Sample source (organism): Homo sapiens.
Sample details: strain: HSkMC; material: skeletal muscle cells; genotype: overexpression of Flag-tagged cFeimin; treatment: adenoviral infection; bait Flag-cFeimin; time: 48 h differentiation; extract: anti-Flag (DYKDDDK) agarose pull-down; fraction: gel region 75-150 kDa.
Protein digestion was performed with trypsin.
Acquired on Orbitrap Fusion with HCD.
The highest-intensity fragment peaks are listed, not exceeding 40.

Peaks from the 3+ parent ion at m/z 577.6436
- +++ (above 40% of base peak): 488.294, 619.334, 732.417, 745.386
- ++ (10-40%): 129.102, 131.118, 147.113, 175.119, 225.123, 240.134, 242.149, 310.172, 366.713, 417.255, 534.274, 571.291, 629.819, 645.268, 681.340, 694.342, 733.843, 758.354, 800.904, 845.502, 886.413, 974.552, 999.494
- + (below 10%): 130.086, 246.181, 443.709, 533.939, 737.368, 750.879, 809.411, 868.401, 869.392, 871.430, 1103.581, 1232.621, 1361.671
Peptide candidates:
- IQKEEEEILMANKR (confidence 99%)
PTMs: none | Formula: C73H127N21O25S | Monoisotopic mass: 1729.9033 Da | Error: +3.3 ppm | Share of listed intensity explained: 71% | Cleavages seen: 12 of 13 | Protein's organism: Homo sapiens | Precursor neutral mass: 1729.909 Da
Peak identities: 619.33 is y(5); 732.42 is y(6); 745.39 is y(12)^2; 488.29 is y(4); 886.41 is b(7); 800.90 is y(13)-NH3^2; 242.15 is b(2); 999.49 is b(8); 845.50 is y(7); 175.12 is y(1); 681.34 is y(11)^2; 310.17 is y(5)^2; 417.26 is y(3); 974.55 is y(8); 366.71 is y(6)^2; 225.12 is b(2)-NH3; 1361.67 is y(11); 443.71 is b(7)^2; 809.41 is y(13)^2; 868.40 is b(7)-H2O; 1103.58 is y(9); 1232.62 is y(10); 869.39 is b(7)-NH3